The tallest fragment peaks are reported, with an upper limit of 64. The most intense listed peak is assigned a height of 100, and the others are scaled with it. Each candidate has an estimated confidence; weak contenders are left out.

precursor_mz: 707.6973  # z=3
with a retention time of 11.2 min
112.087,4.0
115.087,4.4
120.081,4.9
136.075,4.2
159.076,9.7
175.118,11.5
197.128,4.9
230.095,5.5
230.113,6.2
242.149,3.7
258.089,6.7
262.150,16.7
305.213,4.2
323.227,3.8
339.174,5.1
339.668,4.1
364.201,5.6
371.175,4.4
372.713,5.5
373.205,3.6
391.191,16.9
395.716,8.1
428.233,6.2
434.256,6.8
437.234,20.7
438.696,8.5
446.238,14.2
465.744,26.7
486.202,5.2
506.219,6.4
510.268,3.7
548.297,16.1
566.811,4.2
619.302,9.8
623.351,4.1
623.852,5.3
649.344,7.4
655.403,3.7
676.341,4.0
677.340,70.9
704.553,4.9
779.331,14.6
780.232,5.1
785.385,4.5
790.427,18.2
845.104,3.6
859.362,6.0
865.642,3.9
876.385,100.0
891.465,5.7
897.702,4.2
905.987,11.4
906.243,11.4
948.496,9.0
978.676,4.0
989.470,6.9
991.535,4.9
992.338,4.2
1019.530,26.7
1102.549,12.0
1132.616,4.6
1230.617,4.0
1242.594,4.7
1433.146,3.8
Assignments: 175.118 = y1; 262.150 = y2; 391.191 = y3; 506.219 = y4; 619.302 = y5; 779.331 = y6; 876.385 = y7; 438.696 = y7 2+; 989.470 = y8; 1102.549 = y9; 1230.617 = y11; 434.256 = b1; 548.297 = b2; 677.340 = b3; 790.427 = b4; 891.465 = b5; 948.496 = b6; 1019.530 = b7; 1132.616 = b8; 859.362 = y7-NH3; 649.344 = a3; 991.535 = a7; 159.076 = int. TG; 230.095 = int. PC[+57.0215]-CO; 230.113 = int. TGA; 242.149 = int. GAL; 258.089 = int. PC[+57.0215]; 371.175 = int. LPC[+57.0215]; 486.202 = int. PC[+57.0215]LD; 112.087 = imm(R-NH3); 305.213 = tag ion
Match: [+304.2071]-ENEITGALLPC[+57.0215]LDESR [99%]
Modifications: a TMTpro tag on the N-terminus and carbamidomethylation on C11
Formula: C83[13C]7H150N22[15N]2O32S
Precursor error: -2.1 ppm
Share of listed intensity explained: 67%
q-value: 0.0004
Measured neutral mass: 2120.070 Da

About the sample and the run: The sample comes from Homo sapiens. Experimental condition: run type: fraction series; material: spinal cord tissue; extract: high-pH reversed-phase peptide fraction; fraction: 62. The protease here was trypsin. Peptides were fragmented with HCD and the spectra were recorded on Orbitrap Astral.